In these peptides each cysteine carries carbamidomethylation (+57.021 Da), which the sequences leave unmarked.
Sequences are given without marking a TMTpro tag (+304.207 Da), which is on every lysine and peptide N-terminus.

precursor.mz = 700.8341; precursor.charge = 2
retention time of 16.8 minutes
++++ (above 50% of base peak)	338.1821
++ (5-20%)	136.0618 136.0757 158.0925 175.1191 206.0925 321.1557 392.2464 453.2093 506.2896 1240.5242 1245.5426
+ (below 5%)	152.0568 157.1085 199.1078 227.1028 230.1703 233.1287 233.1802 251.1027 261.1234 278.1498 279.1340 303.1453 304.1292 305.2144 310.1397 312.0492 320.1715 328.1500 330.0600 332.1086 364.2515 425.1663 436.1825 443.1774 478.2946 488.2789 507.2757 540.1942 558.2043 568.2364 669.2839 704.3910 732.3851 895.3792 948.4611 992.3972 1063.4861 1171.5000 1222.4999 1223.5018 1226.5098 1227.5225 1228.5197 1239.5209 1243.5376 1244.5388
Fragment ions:
y1 +R 175.1191
y2 +Y 338.1821
y3 +D 453.2093
y4 +D 568.2364
y5 +T 669.2839
y7 +PE 895.3792
b1 +S 392.2464
b2 +N 506.2896
b4 +PE 732.3851
b6 +TD 948.4611
b7 +D 1063.4861
y1-H2O 157.1085
y1-NH3 158.0925
y2-H2O 320.1715
y2-NH3 321.1557
y3-NH3 436.1825
y8-NH3 992.3972
b2-H2O 488.2789
a1 364.2515
a2 478.2946
a4 704.3910
internal PE-CO 199.1078
internal PE 227.1028
internal PET-H2O 310.1397
internal PET 328.1500
internal TDD 332.1086
internal PETD 443.1774
internal PETDD 558.2043
imm(Y) 136.0757
whole tag 305.2144
Assignment: SNPETDDYR [99%]
PTMs: only the fixed ones; Molecular formula: C52[13C]7H90N14[15N]2O23; Calculated monoisotopic mass: 1399.6540 Da; Precursor error: -0.3 ppm; Intensity explained: 76%; Order not fixed by the main ion series: P3-E4

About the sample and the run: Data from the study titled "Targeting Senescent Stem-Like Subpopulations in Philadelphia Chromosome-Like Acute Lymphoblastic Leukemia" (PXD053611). The origin of the sample is Mus musculus. Experimental condition: run type: fraction series; material: leukemia cells from xenograft; health: CRLF2-rearranged Ph-like B-cell acute lymphoblastic leukemia; treatment: ruxolitinib in vivo; extract: TiO2 phosphopeptide enrichment; mixed channels: ruxolitinib 0, 3, 7, 28, 56 days in two xenograft models; fraction: 13. Proteins were proteolysed with trypsin. The mass spectrometer used was Q Exactive HF, with HCD as the fragmentation method.